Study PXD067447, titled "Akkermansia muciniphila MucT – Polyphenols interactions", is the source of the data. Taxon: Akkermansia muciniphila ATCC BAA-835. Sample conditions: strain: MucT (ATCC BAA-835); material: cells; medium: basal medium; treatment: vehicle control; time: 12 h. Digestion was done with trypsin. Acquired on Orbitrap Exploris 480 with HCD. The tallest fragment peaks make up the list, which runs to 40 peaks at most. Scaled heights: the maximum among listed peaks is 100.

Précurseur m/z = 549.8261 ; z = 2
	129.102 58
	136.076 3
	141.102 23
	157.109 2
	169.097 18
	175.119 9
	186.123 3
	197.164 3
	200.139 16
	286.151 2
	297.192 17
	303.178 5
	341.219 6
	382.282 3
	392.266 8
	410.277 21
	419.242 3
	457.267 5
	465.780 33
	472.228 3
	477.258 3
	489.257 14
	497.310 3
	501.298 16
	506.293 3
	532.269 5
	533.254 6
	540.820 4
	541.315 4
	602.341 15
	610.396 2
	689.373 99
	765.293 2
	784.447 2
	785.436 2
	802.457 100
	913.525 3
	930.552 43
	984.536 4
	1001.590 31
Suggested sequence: PAKLSLWQR
Conf.: 99%
Modifications: none
Calculated monoisotopic mass: 1097.6346 Da
Precursor error: +2.8 ppm
Backbone bonds with an ion: 8 of 8
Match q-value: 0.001
Organism: Akkermansia muciniphila
Precursor neutral mass: 1097.638 Da
Fragment matches: 175.119 = y1+, 303.178 = y2+, 489.257 = y3+, 602.341 = y4+, 689.373 = y5+, 802.457 = y6+, 930.552 = y7+, 465.780 = y7++, 1001.590 = y8+, 501.298 = y8++, 169.097 = b2+, 297.192 = b3+, 410.277 = b4+, 497.310 = b5+, 610.396 = b6+, 157.109 = y1-H2O+, 286.151 = y2-NH3+, 472.228 = y3-NH3+, 784.447 = y6-H2O+, 785.436 = y6-NH3+, 913.525 = y7-NH3+, 457.267 = y7-NH3++, 392.266 = b4-H2O+, 141.102 = a2+, 382.282 = a4+, 540.820 = precursor-H2O++, 541.315 = precursor-NH3++, 200.139 = int. AK